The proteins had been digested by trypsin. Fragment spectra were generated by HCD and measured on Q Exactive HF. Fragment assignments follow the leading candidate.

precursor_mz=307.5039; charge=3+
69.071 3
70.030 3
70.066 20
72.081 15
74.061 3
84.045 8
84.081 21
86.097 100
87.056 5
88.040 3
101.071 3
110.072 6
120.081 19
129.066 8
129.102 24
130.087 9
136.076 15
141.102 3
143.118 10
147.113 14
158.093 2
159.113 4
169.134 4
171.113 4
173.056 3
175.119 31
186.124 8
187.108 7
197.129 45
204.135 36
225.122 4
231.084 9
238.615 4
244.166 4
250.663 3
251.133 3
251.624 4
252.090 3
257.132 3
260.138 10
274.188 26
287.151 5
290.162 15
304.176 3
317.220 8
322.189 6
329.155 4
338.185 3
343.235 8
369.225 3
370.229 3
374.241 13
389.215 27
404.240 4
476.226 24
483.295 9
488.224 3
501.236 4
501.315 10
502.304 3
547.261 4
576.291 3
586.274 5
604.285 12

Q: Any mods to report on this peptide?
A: No, there is none to report.

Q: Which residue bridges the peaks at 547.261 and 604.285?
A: The gap comes to 57.024. The residue that fits is glycine (G), residue mass 57.021.

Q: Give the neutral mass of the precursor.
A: Computed: 919.490 Da. Method: (m/z − 1.00728) × 3.

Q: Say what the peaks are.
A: y1 2+ = 74.061, immonium K-NH3 = 84.081, immonium L/I = 86.097, immonium D = 88.040, immonium F = 120.081, y1-H2O = 129.102, y1-NH3 = 130.087, y1 = 147.113, y3 2+ = 159.113, y2-H2O = 186.124, y2-NH3 = 187.108, y2 = 204.135, b4 2+ = 238.615, b2-NH3 = 287.151, b2 = 304.176, y3 = 317.220, internal RGD = 329.155, y4 = 374.241, b4 = 476.226, b5 = 547.261, a6 = 576.291, b6-H2O = 586.274, b6 = 604.285

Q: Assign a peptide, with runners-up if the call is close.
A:
#1 FRGDAGLGK	near certain, 99%